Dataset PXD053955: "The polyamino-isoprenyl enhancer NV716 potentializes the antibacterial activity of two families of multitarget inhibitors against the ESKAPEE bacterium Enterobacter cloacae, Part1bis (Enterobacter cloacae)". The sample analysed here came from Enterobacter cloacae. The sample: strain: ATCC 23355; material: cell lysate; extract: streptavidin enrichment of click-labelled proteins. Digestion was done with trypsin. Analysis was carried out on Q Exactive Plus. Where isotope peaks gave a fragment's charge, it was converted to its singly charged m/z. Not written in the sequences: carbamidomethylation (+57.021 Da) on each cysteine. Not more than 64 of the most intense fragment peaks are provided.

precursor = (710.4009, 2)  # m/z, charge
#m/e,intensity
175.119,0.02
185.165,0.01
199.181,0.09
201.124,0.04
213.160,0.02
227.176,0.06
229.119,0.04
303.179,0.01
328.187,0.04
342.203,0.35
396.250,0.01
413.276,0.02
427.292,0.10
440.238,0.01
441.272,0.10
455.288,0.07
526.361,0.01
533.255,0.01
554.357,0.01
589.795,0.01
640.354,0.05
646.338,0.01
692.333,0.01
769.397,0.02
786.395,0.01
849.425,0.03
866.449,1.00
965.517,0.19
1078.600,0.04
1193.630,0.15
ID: ILDIVPESLHQR (very high, 99%)
Mods: none
Mass error: -0.6 ppm
Matched intensity: 97%
Observed mass: 1418.787 Da
Order not fixed by the main ion series: S8-L9
Interpreted peaks:
  175.119 y1
  185.165 internal-IV-CO
  199.181 a2
  201.124 internal-SL
  213.160 internal-IV
  227.176 b2
  229.119 internal-LD
  303.179 y2
  328.187 internal-DIV
  342.203 b3
  427.292 a4
  440.238 y3
  441.272 internal-LDIV
  455.288 b4
  526.361 a5
  554.357 b5
  640.354 y5
  692.333 internal-PESLHQ
  769.397 y6
  849.425 y7-NH3
  866.449 y7
  965.517 y8
  1078.600 y9
  1193.630 y10